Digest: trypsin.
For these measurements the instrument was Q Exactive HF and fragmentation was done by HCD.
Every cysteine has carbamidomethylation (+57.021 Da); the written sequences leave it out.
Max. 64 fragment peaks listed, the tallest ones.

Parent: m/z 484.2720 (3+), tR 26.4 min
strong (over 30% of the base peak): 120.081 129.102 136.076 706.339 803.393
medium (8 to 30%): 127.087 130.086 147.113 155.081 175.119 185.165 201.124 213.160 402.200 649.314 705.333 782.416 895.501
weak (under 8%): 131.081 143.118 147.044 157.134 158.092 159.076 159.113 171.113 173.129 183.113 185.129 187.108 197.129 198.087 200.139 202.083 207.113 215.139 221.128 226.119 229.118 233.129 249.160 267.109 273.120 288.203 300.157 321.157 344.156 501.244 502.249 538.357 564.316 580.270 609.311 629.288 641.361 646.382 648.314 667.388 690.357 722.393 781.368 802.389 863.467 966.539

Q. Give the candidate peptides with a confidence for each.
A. IVASNALDEHLIR, probability 99%

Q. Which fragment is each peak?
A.
y1 175.119
y2 288.203
y5 667.388
y6 782.416
y7 895.501
y8 966.539
b2 213.160
y1-17 158.092
a2 185.165

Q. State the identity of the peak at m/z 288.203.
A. m/z 288.203 is assigned as y2, that is, the last 2 residues (IR), charge 1+.

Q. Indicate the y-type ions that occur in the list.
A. y1, y2, y5, y6, y7 and y8.

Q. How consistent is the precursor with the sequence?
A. A theoretical m/z of 484.2719 puts the error at +0.1 ppm.